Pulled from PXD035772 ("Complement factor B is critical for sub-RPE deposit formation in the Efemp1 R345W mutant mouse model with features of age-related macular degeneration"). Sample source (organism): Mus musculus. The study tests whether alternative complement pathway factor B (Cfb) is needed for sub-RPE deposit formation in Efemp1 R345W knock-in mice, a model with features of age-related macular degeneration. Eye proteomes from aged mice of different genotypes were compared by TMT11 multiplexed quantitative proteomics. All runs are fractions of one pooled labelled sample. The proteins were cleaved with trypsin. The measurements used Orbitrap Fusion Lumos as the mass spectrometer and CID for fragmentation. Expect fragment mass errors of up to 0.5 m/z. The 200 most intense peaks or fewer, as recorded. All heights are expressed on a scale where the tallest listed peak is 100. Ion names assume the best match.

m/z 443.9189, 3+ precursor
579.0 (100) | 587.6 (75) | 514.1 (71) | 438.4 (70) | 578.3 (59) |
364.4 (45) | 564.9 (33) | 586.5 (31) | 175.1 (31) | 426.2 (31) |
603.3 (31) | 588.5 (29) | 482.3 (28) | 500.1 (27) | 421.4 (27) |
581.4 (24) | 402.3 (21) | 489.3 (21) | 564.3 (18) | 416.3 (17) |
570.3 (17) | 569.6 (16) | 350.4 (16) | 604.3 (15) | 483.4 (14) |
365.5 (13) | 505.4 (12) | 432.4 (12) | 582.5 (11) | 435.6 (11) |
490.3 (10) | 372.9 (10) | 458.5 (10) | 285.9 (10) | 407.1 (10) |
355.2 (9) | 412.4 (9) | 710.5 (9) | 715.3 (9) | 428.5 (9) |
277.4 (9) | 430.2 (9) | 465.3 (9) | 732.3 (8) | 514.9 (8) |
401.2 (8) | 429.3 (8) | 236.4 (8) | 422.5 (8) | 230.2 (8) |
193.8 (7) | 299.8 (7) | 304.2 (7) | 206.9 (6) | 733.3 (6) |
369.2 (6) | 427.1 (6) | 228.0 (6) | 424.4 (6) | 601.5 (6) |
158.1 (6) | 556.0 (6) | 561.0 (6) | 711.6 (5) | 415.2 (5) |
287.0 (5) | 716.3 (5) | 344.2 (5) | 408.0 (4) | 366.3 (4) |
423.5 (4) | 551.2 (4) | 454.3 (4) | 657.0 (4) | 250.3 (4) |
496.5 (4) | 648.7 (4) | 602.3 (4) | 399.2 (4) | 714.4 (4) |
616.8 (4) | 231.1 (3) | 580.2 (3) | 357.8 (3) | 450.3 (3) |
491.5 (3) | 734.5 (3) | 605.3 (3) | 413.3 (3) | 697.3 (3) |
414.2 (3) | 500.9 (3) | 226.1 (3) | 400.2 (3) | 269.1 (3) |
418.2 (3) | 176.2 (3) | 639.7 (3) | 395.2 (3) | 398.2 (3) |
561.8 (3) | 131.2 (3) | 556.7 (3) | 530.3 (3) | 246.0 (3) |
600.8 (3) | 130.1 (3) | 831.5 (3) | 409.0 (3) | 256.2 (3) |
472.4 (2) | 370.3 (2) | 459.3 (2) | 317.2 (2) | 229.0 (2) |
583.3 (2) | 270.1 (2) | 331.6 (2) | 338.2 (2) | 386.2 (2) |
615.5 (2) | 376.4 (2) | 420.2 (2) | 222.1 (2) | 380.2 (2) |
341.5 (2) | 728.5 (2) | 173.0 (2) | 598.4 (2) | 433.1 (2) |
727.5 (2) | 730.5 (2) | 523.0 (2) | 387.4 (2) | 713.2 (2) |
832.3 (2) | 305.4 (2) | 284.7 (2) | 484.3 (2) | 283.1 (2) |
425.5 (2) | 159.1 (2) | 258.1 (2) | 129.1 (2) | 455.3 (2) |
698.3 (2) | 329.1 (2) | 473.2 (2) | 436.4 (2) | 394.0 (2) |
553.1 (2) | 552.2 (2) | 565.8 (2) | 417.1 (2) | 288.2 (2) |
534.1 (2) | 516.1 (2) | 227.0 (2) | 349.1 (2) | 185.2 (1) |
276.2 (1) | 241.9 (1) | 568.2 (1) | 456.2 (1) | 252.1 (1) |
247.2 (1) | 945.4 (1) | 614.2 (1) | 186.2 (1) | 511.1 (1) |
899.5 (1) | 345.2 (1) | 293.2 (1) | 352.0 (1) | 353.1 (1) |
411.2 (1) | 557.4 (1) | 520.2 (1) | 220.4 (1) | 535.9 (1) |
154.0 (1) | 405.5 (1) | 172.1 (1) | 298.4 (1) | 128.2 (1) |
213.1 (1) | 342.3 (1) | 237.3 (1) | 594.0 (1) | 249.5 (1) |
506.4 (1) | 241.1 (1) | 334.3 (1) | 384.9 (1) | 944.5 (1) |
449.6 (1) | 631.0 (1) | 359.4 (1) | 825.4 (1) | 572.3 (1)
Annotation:
ion	m/z
y_1	175.1
y_2	304.2
y_3	432.4
y_4	489.3
y_5	603.3
y_6	732.3
y_7	831.5
y_7 2+	416.3
b_1	386.2
b_3	598.4
b_4	727.5
b_4 2+	364.4
b_5 2+	421.4
b_7 2+	514.1
b_8 2+	578.3
b_2-NH3	482.3
b_3-NH3	581.4
b_4-H2O 2+	355.2
b_5-H2O 2+	412.4
b_3-NH3 M+1	582.5
y_5 M+1	604.3
Proposed peptide: (tmt)-RIVENGQER (very high)
Mods: a TMT 6/10/11-plex tag on the N-terminus | Molecular formula: C52[13C]4H97N18[15N]O18 | Intensity explained: 29% | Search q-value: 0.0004 | Neutral mass: 1328.735 Da